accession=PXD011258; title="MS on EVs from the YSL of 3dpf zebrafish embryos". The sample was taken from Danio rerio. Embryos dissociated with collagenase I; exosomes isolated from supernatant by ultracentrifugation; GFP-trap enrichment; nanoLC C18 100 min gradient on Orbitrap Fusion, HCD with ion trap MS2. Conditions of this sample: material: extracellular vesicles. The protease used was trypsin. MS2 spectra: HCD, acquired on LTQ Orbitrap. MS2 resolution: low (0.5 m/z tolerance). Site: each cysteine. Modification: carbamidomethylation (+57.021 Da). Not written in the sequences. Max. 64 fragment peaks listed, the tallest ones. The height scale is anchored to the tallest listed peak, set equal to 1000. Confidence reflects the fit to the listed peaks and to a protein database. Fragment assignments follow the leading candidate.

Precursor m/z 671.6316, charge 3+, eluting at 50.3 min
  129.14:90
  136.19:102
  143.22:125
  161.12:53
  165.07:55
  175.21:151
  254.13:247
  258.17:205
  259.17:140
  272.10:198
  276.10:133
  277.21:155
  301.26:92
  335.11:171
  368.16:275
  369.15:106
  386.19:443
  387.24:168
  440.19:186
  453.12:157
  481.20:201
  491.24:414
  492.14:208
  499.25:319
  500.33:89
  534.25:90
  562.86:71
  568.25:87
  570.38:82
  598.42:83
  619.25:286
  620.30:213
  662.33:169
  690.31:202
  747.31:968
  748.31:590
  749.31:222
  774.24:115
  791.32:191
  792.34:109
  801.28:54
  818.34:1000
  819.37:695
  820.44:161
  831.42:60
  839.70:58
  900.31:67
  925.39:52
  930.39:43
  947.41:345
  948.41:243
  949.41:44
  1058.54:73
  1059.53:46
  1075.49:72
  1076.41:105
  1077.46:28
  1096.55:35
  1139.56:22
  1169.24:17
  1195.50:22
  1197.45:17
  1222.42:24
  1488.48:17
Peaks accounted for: 175.21 [y1 +R], 335.11 [y2 +C], 491.24 [y4 +GV], 619.25 [y5 +Q], 690.31 [y6 +A], 747.31 [y7 +G], 818.34 [y8 +A], 947.41 [y9 +E], 1075.49 [y10 +Q], 1222.42 [y11 +M(ox)], 272.10 [b2 +(ac)-TQ], 386.19 [b3 +N], 499.25 [b4 +I], 662.33 [b5 +Y], 791.32 [b6 +E], 1195.50 [b9 +M(ox)QE], 598.42 [b9^2], 839.70 [b15^2], 801.28 [y8-NH3], 930.39 [y9-NH3], 1058.54 [y10-NH3], 254.13 [b2-H2O], 368.16 [b3-H2O], 481.20 [b4-H2O], 774.24 [b6-NH3], 136.19 [imm. Y], 500.33 [b4 isotope], 748.31 [y7 isotope], 792.34 [b6 isotope], 948.41 [y9 isotope], 1059.53 [y10-NH3 isotope]
Top candidate: (ac)-TQNIYEM(ox)QEAGAQGVCR, probability 85%
Chemical formula: C81H129N25O31S2 | Calculated monoisotopic mass: 2011.8728 Da | Intensity explained: 65% | Cleavages seen: 14 of 16 | Residues whose order the peaks leave open: T1-Q2, G14-V15